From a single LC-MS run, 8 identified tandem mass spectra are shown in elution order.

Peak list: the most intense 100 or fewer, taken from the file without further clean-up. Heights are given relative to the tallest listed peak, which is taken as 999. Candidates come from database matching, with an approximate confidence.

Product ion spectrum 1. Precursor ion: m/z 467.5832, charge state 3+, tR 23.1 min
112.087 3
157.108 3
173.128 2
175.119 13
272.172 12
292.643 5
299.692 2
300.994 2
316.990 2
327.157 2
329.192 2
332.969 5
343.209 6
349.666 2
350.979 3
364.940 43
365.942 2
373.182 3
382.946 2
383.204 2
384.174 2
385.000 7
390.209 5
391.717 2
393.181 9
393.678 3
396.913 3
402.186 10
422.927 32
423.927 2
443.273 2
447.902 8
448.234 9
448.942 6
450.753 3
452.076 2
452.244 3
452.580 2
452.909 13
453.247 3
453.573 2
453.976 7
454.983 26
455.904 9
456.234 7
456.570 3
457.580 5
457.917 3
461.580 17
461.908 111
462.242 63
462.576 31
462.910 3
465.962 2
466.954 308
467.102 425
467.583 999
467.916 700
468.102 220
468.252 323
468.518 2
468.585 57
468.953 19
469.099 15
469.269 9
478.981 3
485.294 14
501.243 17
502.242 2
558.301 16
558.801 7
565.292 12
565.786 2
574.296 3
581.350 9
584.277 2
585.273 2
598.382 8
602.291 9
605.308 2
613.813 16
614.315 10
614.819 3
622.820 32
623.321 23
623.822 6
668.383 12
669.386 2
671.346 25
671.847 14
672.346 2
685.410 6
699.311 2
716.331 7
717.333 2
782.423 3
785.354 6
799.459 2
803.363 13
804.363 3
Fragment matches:
m/z 175.119: y1
m/z 272.172: y2
m/z 485.294: y4
m/z 598.382: y5
m/z 299.692: y5^2
m/z 685.410: y6
m/z 343.209: y6^2
m/z 799.459: y7
m/z 450.753: y8^2
m/z 558.301: y10^2
m/z 622.820: y11^2
m/z 373.182: b3
m/z 501.243: b4
m/z 602.291: b5
m/z 716.331: b6
m/z 803.363: b7
m/z 402.186: b7^2
m/z 565.292: b10^2
m/z 613.813: b11^2
m/z 157.108: y1-H2O
m/z 581.350: y5-NH3
m/z 668.383: y6-NH3
m/z 782.423: y7-NH3
m/z 391.717: y7-NH3^2
m/z 584.277: b5-H2O
m/z 292.643: b5-H2O^2
m/z 699.311: b6-NH3
m/z 349.666: b6-H2O^2
m/z 785.354: b7-H2O
m/z 393.181: b7-H2O^2
m/z 605.308: b11-NH3^2
m/z 574.296: a5
m/z 461.580: prec-H2O^3
m/z 461.908: prec-NH3^3
m/z 467.583: prec^3
m/z 112.087: immonium R-NH3
m/z 462.242: prec-NH3^3+i
m/z 462.576: prec-NH3^3+2i
m/z 462.910: prec-NH3^3+3i
m/z 467.916: prec^3+i
m/z 468.252: prec^3+2i
m/z 468.585: prec^3+3i
m/z 502.242: b4+i
m/z 558.801: y10^2+i
m/z 614.315: b11^2+i
m/z 614.819: b11^2+2i
m/z 623.321: y11^2+i
m/z 623.822: y11^2+2i
m/z 669.386: y6-NH3+i
m/z 717.333: b6+i
m/z 804.363: b7+i
Call: RESQTNSLGRPR, 99%
Calculated mass: 1399.7280 Da
Matched intensity: 67%
From protein: Rho guanine nucleotide exchange factor 25 (ARHGEF25, Q86VW2)

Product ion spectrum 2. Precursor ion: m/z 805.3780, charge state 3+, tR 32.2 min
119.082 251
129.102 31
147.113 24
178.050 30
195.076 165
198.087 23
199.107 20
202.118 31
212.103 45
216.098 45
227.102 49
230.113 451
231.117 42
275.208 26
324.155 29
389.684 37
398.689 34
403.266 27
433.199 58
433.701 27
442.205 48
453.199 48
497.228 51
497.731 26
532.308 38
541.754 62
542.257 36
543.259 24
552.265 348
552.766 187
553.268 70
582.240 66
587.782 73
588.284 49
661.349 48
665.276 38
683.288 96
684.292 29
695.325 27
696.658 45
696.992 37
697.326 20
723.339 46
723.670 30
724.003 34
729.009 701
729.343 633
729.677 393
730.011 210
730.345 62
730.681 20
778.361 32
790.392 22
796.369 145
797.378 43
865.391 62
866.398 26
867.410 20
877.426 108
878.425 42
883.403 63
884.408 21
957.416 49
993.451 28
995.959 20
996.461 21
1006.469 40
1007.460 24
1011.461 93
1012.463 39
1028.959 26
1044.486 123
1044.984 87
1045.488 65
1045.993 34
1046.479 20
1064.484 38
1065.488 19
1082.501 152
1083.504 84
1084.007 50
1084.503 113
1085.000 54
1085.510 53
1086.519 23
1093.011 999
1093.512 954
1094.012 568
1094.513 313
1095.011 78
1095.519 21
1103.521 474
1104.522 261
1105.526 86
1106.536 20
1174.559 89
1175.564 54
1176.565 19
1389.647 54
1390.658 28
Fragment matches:
m/z 147.113: y1
m/z 275.208: y2
m/z 403.266: y3
m/z 532.308: y4
m/z 661.349: y5
m/z 790.392: y6
m/z 877.426: y7
m/z 1006.469: y8
m/z 1103.521: y9
m/z 552.265: y9^2
m/z 1174.559: y10
m/z 587.782: y10^2
m/z 1389.647: y12
m/z 695.325: y12^2
m/z 995.959: y17^2
m/z 1044.486: y18^2
m/z 696.658: y18^3
m/z 1093.011: y19^2
m/z 729.009: y19^3
m/z 230.113: b2
m/z 129.102: y1-H2O
m/z 1084.503: y19-NH3^2
m/z 212.103: b2-H2O
m/z 665.276: b6-NH3
m/z 1007.460: b9-H2O
m/z 202.118: a2
m/z 198.087: internal SQ-H2O
m/z 199.107: internal PE-CO
m/z 216.098: internal SQ
m/z 227.102: internal PE
m/z 324.155: internal PPE
m/z 453.199: internal PPEE
m/z 582.240: internal PPEEE
m/z 683.288: internal PPEEET
m/z 231.117: b2+i
m/z 552.766: y9^2+i
m/z 553.268: y9^2+2i
m/z 588.284: y10^2+i
m/z 684.292: internal PPEEET+i
m/z 696.992: y18^3+i
m/z 697.326: y18^3+2i
m/z 729.343: y19^3+i
m/z 729.677: y19^3+2i
m/z 730.011: y19^3+3i
m/z 878.425: y7+i
m/z 996.461: y17^2+i
m/z 1044.984: y18^2+i
m/z 1045.488: y18^2+2i
m/z 1045.993: y18^2+3i
m/z 1085.000: y19-NH3^2+i
m/z 1085.510: y19-NH3^2+2i
m/z 1093.512: y19^2+i
m/z 1094.012: y19^2+2i
m/z 1094.513: y19^2+3i
m/z 1104.522: y9+i
m/z 1105.526: y9+2i
m/z 1106.536: y9+3i
m/z 1175.564: y10+i
m/z 1176.565: y10+2i
m/z 1390.658: y12+i
Call: TQPPEEETLSQAPESEEEQKK, 99%
Calculated mass: 2413.1133 Da
Matched intensity: 80%
From protein: Rho guanine nucleotide exchange factor 25 (ARHGEF25, Q86VW2)

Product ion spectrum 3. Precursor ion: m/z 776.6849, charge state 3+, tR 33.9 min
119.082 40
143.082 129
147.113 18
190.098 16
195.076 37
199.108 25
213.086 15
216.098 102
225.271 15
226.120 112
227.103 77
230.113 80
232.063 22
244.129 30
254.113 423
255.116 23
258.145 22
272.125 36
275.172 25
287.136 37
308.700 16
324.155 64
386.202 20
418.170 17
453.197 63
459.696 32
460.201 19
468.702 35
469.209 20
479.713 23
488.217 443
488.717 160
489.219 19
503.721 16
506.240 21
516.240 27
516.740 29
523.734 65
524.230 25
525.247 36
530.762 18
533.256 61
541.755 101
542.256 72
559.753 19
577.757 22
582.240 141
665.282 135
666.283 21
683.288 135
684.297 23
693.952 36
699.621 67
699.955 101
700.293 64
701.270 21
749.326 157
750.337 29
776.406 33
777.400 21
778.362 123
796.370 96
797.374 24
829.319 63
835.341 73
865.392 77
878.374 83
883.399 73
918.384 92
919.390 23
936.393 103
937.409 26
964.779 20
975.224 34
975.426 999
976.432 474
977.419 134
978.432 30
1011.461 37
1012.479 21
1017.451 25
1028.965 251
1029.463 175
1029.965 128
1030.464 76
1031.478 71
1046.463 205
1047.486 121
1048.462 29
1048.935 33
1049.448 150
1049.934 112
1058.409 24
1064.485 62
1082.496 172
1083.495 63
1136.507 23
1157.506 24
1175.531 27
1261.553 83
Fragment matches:
m/z 147.113: y1
m/z 275.172: y2
m/z 533.256: y4
m/z 749.326: y6
m/z 878.374: y7
m/z 975.426: y8
m/z 488.217: y8^2
m/z 1046.463: y9
m/z 523.734: y9^2
m/z 1261.553: y11
m/z 1028.965: y18^2
m/z 272.125: b2
m/z 258.145: y2-NH3
m/z 386.202: y3-H2O
m/z 1157.506: y10-NH3
m/z 254.113: b2-H2O
m/z 835.341: b7-H2O
m/z 936.393: b8-H2O
m/z 1136.507: b10-H2O
m/z 244.129: a2
m/z 199.108: internal PE-CO
m/z 216.098: internal SQ
m/z 226.120: internal QP
m/z 227.103: internal PE
m/z 287.136: internal SQA
m/z 324.155: internal PPE
m/z 453.197: internal PPEE
m/z 582.240: internal PPEEE
m/z 683.288: internal PPEEET
m/z 255.116: b2-H2O+i
m/z 488.717: y8^2+i
m/z 489.219: y8^2+2i
m/z 684.297: internal PPEEET+i
m/z 976.432: y8+i
m/z 1029.463: y18^2+i
m/z 1029.965: y18^2+2i
m/z 1030.464: y18^2+3i
Call: [Acetyl]-TQPPEEETLSQAPESEEEQK, 90%
Calculated mass: 2327.0289 Da
Matched intensity: 61%
From protein: Rho guanine nucleotide exchange factor 25 (ARHGEF25, Q86VW2)

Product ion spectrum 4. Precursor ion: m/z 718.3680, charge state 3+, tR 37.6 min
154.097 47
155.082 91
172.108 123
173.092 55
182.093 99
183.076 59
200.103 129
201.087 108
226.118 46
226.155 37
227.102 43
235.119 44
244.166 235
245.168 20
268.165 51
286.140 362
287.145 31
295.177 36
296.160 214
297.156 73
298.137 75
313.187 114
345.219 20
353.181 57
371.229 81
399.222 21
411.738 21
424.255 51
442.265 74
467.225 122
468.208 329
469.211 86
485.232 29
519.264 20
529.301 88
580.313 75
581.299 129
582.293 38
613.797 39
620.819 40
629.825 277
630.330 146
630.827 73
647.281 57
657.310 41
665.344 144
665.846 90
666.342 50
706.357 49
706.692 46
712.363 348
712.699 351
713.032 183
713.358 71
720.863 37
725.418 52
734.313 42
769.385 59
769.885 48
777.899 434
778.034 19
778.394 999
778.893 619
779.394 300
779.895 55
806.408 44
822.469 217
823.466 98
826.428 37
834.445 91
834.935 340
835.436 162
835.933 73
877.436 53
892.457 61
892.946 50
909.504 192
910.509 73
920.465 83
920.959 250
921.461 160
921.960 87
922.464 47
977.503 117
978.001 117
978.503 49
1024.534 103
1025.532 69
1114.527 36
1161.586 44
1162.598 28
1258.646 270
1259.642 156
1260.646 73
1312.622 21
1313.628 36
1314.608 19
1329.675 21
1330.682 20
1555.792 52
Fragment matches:
m/z 244.166: y2
m/z 345.219: y3
m/z 442.265: y4
m/z 529.301: y5
m/z 725.418: y7
m/z 822.469: y8
m/z 411.738: y8^2
m/z 909.504: y9
m/z 1024.534: y10
m/z 1161.586: y11
m/z 581.299: y11^2
m/z 1258.646: y12
m/z 629.825: y12^2
m/z 1329.675: y13
m/z 665.344: y13^2
m/z 1555.792: y15
m/z 778.394: y15^2
m/z 834.935: y16^2
m/z 892.457: y17^2
m/z 920.959: y18^2
m/z 977.503: y19^2
m/z 200.103: b2
m/z 313.187: b3
m/z 485.232: b5
m/z 226.155: y2-H2O
m/z 424.255: y4-H2O
m/z 620.819: y12-H2O^2
m/z 720.863: y14-H2O^2
m/z 769.385: y15-H2O^2
m/z 826.428: y16-NH3^2
m/z 182.093: b2-H2O
m/z 183.076: b2-NH3
m/z 295.177: b3-H2O
m/z 296.160: b3-NH3
m/z 353.181: b4-NH3
m/z 467.225: b5-H2O
m/z 468.208: b5-NH3
m/z 580.313: b6-H2O
m/z 806.408: b8-H2O
m/z 877.436: b9-H2O
m/z 613.797: b12-H2O^2
m/z 1313.628: b13-H2O
m/z 1314.608: b13-NH3
m/z 657.310: b13-H2O^2
m/z 172.108: a2
m/z 712.363: prec-H2O^3
m/z 173.092: internal Q[Deamidated]A-CO
m/z 201.087: internal Q[Deamidated]A
m/z 227.102: internal PQ[Deamidated]
m/z 235.119: internal PH
m/z 286.140: internal LGD
m/z 399.222: internal LGDI
m/z 647.281: internal PQ[Deamidated]APHD
m/z 245.168: y2+i
m/z 287.145: internal LGD+i
m/z 469.211: b5-NH3+i
m/z 630.330: y12^2+i
m/z 630.827: y12^2+2i
m/z 665.846: y13^2+i
m/z 666.342: y13^2+2i
m/z 712.699: prec-H2O^3+i
m/z 713.032: prec-H2O^3+2i
m/z 769.885: y15-H2O^2+i
m/z 778.893: y15^2+i
m/z 779.394: y15^2+2i
m/z 779.895: y15^2+3i
m/z 823.466: y8+i
m/z 835.436: y16^2+i
m/z 835.933: y16^2+2i
m/z 910.509: y9+i
m/z 921.461: y18^2+i
m/z 921.960: y18^2+2i
m/z 922.464: y18^2+3i
m/z 978.001: y19^2+i
m/z 978.503: y19^2+2i
m/z 1025.532: y10+i
m/z 1162.598: y11+i
m/z 1259.642: y12+i
m/z 1260.646: y12+2i
m/z 1330.682: y13+i
Call: QALGDIPQ[Deamidated]APHDSPPVSPTPK, 99%
Calculated mass: 2152.0800 Da
Matched intensity: 87%
From protein: Rho guanine nucleotide exchange factor 25 (ARHGEF25, Q86VW2)

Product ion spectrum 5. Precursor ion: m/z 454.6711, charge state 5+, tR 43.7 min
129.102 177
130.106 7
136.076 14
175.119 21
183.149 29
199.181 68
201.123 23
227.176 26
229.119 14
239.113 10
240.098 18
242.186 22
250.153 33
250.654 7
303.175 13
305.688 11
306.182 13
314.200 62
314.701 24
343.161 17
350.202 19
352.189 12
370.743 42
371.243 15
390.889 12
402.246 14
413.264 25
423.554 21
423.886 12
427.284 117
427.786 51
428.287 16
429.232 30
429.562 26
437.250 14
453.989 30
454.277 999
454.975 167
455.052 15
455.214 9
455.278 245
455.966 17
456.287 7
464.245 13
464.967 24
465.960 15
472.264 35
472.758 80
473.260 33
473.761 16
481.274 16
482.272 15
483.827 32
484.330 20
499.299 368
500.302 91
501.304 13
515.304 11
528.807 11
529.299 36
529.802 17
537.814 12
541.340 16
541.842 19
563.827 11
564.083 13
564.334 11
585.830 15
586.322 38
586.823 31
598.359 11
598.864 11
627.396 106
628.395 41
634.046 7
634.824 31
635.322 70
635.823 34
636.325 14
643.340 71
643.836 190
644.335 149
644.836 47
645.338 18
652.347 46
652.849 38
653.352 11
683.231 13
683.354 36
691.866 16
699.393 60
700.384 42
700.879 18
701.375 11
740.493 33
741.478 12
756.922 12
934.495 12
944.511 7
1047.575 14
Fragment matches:
m/z 175.119: y1
m/z 303.175: y2
m/z 402.246: y3
m/z 499.299: y4
m/z 250.153: y4^2
m/z 627.396: y5
m/z 314.200: y5^2
m/z 370.743: y6^2
m/z 427.284: y7^2
m/z 483.827: y8^2
m/z 541.340: y9^2
m/z 598.359: y10^2
m/z 634.046: y16^3
m/z 481.274: b8^2
m/z 537.814: b9^2
m/z 652.347: b11^2
m/z 305.688: y5-NH3^2
m/z 239.113: b2-H2O
m/z 240.098: b2-NH3
m/z 352.189: b6-NH3^2
m/z 944.511: b8-NH3
m/z 472.264: b8-H2O^2
m/z 472.758: b8-NH3^2
m/z 528.807: b9-H2O^2
m/z 529.299: b9-NH3^2
m/z 585.830: b10-H2O^2
m/z 586.322: b10-NH3^2
m/z 643.340: b11-H2O^2
m/z 643.836: b11-NH3^2
m/z 700.384: b12-NH3^2
m/z 756.922: b13-NH3^2
m/z 199.181: internal LL-CO
m/z 201.123: internal DL-CO
m/z 227.176: internal LL
m/z 229.119: internal DL
m/z 242.186: internal IK
m/z 343.161: internal LND
m/z 250.654: y4^2+i
m/z 314.701: y5^2+i
m/z 371.243: y6^2+i
m/z 427.786: y7^2+i
m/z 428.287: y7^2+2i
m/z 473.260: b8-NH3^2+i
m/z 473.761: b8-NH3^2+2i
m/z 484.330: y8^2+i
m/z 500.302: y4+i
m/z 501.304: y4+2i
m/z 529.802: b9-NH3^2+i
m/z 541.842: y9^2+i
m/z 586.823: b10-NH3^2+i
m/z 598.864: y10^2+i
m/z 628.395: y5+i
m/z 644.335: b11-NH3^2+i
m/z 644.836: b11-NH3^2+2i
m/z 645.338: b11-NH3^2+3i
m/z 652.849: b11^2+i
m/z 653.352: b11^2+2i
m/z 700.879: b12-NH3^2+i
m/z 701.375: b12-NH3^2+2i
Call: QQLGHRLQLNDLLIKPVQR, 99%
Calculated mass: 2268.3179 Da
Matched intensity: 50%
From protein: Rho guanine nucleotide exchange factor 25 (ARHGEF25, Q86VW2)

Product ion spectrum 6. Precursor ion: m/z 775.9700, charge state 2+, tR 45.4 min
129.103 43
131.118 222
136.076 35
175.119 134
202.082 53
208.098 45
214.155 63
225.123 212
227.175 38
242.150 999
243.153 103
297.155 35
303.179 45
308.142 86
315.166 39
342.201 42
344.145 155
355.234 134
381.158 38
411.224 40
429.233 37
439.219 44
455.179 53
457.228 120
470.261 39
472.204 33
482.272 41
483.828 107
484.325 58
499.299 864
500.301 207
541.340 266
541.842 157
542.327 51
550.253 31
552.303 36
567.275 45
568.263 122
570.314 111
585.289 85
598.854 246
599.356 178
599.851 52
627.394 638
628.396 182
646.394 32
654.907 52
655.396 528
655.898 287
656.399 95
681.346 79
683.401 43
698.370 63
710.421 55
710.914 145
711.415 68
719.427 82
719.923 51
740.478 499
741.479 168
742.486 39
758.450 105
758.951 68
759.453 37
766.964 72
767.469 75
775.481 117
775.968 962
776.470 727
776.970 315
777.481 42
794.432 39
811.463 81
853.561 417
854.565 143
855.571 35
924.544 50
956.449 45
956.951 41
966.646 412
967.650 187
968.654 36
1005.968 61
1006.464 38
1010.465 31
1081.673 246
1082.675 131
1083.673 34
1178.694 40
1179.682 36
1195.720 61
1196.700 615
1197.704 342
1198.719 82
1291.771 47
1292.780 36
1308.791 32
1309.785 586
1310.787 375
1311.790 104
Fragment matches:
m/z 175.119: y1
m/z 303.179: y2
m/z 499.299: y4
m/z 627.394: y5
m/z 740.478: y6
m/z 853.561: y7
m/z 966.646: y8
m/z 483.828: y8^2
m/z 1081.673: y9
m/z 541.340: y9^2
m/z 1196.700: y10
m/z 598.854: y10^2
m/z 1309.785: y11
m/z 655.396: y11^2
m/z 719.427: y12^2
m/z 242.150: b2
m/z 355.234: b3
m/z 470.261: b4
m/z 585.289: b5
m/z 698.370: b6
m/z 811.463: b7
m/z 924.544: b8
m/z 482.272: y4-NH3
m/z 1178.694: y10-H2O
m/z 1179.682: y10-NH3
m/z 1291.771: y11-H2O
m/z 646.394: y11-H2O^2
m/z 710.421: y12-H2O^2
m/z 710.914: y12-NH3^2
m/z 225.123: b2-NH3
m/z 567.275: b5-H2O
m/z 568.263: b5-NH3
m/z 681.346: b6-NH3
m/z 794.432: b7-NH3
m/z 214.155: a2
m/z 766.964: prec-H2O^2
m/z 775.968: prec^2
m/z 227.175: internal LL
m/z 342.201: internal DLL
m/z 344.145: internal LN[Deamidated]D
m/z 457.228: internal LN[Deamidated]DL
m/z 472.204: internal QLN[Deamidated]D
m/z 243.153: b2+i
m/z 484.325: y8^2+i
m/z 500.301: y4+i
m/z 541.842: y9^2+i
m/z 599.356: y10^2+i
m/z 628.396: y5+i
m/z 655.898: y11^2+i
m/z 656.399: y11^2+2i
m/z 711.415: y12-NH3^2+i
m/z 719.923: y12^2+i
m/z 741.479: y6+i
m/z 742.486: y6+2i
m/z 767.469: prec-H2O^2+i
m/z 776.470: prec^2+i
m/z 776.970: prec^2+2i
m/z 854.565: y7+i
m/z 855.571: y7+2i
m/z 967.650: y8+i
m/z 968.654: y8+2i
m/z 1082.675: y9+i
m/z 1083.673: y9+2i
m/z 1197.704: y10+i
m/z 1292.780: y11-H2O+i
m/z 1310.787: y11+i
m/z 1311.790: y11+2i
Call: LQLN[Deamidated]DLLIKPVQR, 99%
Calculated mass: 1549.9192 Da
Matched intensity: 88%
From protein: Rho guanine nucleotide exchange factor 25 (ARHGEF25, Q86VW2)

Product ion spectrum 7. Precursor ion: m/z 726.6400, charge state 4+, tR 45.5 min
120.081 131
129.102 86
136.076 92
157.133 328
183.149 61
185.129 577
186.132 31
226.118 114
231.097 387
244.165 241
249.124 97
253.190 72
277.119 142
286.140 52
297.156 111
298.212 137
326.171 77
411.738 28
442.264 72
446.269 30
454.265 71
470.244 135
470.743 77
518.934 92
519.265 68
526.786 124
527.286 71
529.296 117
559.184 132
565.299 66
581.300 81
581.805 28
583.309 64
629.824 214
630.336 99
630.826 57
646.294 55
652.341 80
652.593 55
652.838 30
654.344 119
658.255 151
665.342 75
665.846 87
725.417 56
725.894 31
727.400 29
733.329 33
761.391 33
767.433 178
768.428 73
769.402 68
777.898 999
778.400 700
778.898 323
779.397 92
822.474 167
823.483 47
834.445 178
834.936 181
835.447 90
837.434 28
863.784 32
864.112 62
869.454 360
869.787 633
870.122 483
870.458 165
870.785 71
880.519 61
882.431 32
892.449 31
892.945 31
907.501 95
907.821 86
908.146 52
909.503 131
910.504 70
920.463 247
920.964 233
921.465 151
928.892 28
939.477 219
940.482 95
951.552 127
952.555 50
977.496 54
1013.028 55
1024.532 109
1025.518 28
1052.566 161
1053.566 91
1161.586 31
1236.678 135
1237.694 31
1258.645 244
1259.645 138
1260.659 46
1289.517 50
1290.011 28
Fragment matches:
m/z 244.165: y2
m/z 442.264: y4
m/z 529.296: y5
m/z 822.474: y8
m/z 411.738: y8^2
m/z 909.503: y9
m/z 1024.532: y10
m/z 1161.586: y11
m/z 581.300: y11^2
m/z 1258.645: y12
m/z 629.824: y12^2
m/z 665.342: y13^2
m/z 777.898: y15^2
m/z 518.934: y15^3
m/z 834.445: y16^2
m/z 920.463: y18^2
m/z 869.454: y25^3
m/z 652.341: y25^4
m/z 185.129: b2
m/z 298.212: b3
m/z 880.519: b8
m/z 951.552: b9
m/z 1236.678: b12
m/z 129.102: y1-H2O
m/z 157.133: a2
m/z 226.118: internal PQ
m/z 286.140: internal LGD
m/z 297.156: internal PQA
m/z 326.171: internal PLD
m/z 454.265: internal PLDK
m/z 583.309: internal PLDKQ[Deamidated]
m/z 646.294: internal PQAPHD
m/z 654.344: internal PLDKQ[Deamidated]A
m/z 186.132: b2+i
m/z 519.265: y15^3+i
m/z 581.805: y11^2+i
m/z 652.593: y25^4+i
m/z 652.838: y25^4+2i
m/z 665.846: y13^2+i
m/z 778.400: y15^2+i
m/z 778.898: y15^2+2i
m/z 779.397: y15^2+3i
m/z 823.483: y8+i
m/z 869.787: y25^3+i
m/z 870.122: y25^3+2i
m/z 870.458: y25^3+3i
m/z 910.504: y9+i
m/z 920.964: y18^2+i
m/z 921.465: y18^2+2i
m/z 952.555: b9+i
m/z 1259.645: y12+i
m/z 1260.659: y12+2i
Call: ALLPLDKQ[Deamidated]ALGDIPQAPHDSPPVSPTPK, 99%
Calculated mass: 2902.5440 Da
Matched intensity: 69%
From protein: Rho guanine nucleotide exchange factor 25 (ARHGEF25, Q86VW2)

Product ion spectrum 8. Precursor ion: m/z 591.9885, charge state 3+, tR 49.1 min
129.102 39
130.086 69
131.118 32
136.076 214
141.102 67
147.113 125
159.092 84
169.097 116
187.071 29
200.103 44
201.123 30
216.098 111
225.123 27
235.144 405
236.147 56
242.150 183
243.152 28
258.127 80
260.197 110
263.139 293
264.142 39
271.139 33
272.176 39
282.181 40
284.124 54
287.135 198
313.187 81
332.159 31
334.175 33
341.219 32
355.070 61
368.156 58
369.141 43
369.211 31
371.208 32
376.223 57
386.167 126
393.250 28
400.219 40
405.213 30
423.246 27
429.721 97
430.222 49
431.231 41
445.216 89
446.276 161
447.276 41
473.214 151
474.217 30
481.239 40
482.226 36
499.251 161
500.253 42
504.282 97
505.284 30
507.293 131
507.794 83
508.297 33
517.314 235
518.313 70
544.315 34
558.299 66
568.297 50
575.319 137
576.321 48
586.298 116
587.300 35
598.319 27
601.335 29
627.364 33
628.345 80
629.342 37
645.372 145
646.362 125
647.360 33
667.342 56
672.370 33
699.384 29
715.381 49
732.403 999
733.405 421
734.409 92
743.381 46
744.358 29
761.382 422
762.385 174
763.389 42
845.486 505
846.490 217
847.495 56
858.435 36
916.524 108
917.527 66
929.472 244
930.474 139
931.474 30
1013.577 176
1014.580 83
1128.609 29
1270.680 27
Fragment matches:
m/z 147.113: y1
m/z 260.197: y2
m/z 446.276: y3
m/z 517.314: y4
m/z 645.372: y5
m/z 732.403: y6
m/z 845.486: y7
m/z 423.246: y7^2
m/z 916.524: y8
m/z 1013.577: y9
m/z 507.293: y9^2
m/z 1128.609: y10
m/z 1270.680: y12
m/z 263.139: b2
m/z 376.223: b3
m/z 504.282: b4
m/z 575.319: b5
m/z 646.362: b6
m/z 761.382: b7
m/z 858.435: b8
m/z 929.472: b9
m/z 129.102: y1-H2O
m/z 130.086: y1-NH3
m/z 715.381: y6-NH3
m/z 628.345: b6-H2O
m/z 744.358: b7-NH3
m/z 235.144: a2
m/z 141.102: internal PA-CO
m/z 169.097: internal PA
m/z 187.071: internal AD
m/z 200.103: internal QA
m/z 201.123: internal IS
m/z 216.098: internal SQ
m/z 242.150: internal LQ
m/z 271.139: internal QAA
m/z 282.181: internal PAI
m/z 284.124: internal ADP
m/z 287.135: internal SQA
m/z 313.187: internal LQA
m/z 341.219: internal VLQ
m/z 369.211: internal PAIS
m/z 371.208: internal AWI
m/z 386.167: internal QAAD
m/z 400.219: internal AISQ
m/z 473.214: internal SQAW
m/z 136.076: immonium Y
m/z 159.092: immonium W
m/z 236.147: a2+i
m/z 243.152: internal LQ+i
m/z 264.142: b2+i
m/z 447.276: y3+i
m/z 474.217: internal SQAW+i
m/z 505.284: b4+i
m/z 507.794: y9^2+i
m/z 508.297: y9^2+2i
m/z 518.313: y4+i
m/z 576.321: b5+i
m/z 647.360: b6+i
m/z 733.405: y6+i
m/z 734.409: y6+2i
m/z 762.385: b7+i
m/z 763.389: b7+2i
m/z 846.490: y7+i
m/z 847.495: y7+2i
m/z 917.527: y8+i
m/z 930.474: b9+i
m/z 931.474: b9+2i
m/z 1014.580: y9+i
Call: YVLQAADPAISQAWIK, 99%
Calculated mass: 1772.9461 Da
Matched intensity: 84%
From protein: Rho guanine nucleotide exchange factor 25 (ARHGEF25, Q86VW2)

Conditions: The sample comes from Homo sapiens. Digest: trypsin. Fragmented using HCD.